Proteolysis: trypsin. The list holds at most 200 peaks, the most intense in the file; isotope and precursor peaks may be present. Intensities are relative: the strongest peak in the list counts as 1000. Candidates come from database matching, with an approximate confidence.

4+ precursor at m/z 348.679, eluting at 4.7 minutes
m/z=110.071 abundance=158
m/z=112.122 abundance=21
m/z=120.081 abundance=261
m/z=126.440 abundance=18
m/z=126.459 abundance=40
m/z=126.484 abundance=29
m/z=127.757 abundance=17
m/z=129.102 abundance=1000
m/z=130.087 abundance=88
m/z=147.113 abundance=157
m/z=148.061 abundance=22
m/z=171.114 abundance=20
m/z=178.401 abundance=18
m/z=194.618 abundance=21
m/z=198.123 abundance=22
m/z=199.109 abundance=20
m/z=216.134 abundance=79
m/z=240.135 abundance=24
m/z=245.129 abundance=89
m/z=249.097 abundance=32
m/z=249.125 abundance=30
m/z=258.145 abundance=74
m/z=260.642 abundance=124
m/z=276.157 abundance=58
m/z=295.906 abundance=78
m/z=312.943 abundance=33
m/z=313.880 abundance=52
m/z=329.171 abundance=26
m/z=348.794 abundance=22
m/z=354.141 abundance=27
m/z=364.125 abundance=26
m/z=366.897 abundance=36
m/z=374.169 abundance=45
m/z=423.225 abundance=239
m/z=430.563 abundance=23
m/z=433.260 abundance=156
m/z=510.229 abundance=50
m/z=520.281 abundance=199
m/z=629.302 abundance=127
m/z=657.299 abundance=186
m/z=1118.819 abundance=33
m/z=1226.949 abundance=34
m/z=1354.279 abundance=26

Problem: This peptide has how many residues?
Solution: It contains 11 residues.

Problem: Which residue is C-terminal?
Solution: K, that is, lysine.

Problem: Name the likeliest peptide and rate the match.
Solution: SKFKDEHPFEK
How sure: confident, 99%
Competing matches: none in contention

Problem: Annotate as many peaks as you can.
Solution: y_1 (147.113); y_2 (276.157); y_3 (423.225); y_4 (520.281); y_4++ (260.642); y_5++ (329.171); b_2 (216.134); y_1-H2O (129.102); y_1-NH3 (130.087); y_2-H2O (258.145); b_2-H2O (198.123); b_2-NH3 (199.109); int(PFE) (374.169); int(KDEH) (510.229); immonium H (110.071); immonium F (120.081)

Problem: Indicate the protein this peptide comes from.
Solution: Autophagy-related protein (SMACR_02305, A0A8S8ZTG1), residues 3 to 13.

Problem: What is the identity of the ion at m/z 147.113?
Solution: The peak at m/z 147.113 is y_1: the last residue (K), charge 1+.

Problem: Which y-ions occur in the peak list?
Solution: y1, y2, y3, y4 and y5.

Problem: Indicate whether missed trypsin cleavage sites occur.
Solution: Cleavage did not occur after K2 and K4; the total is 2.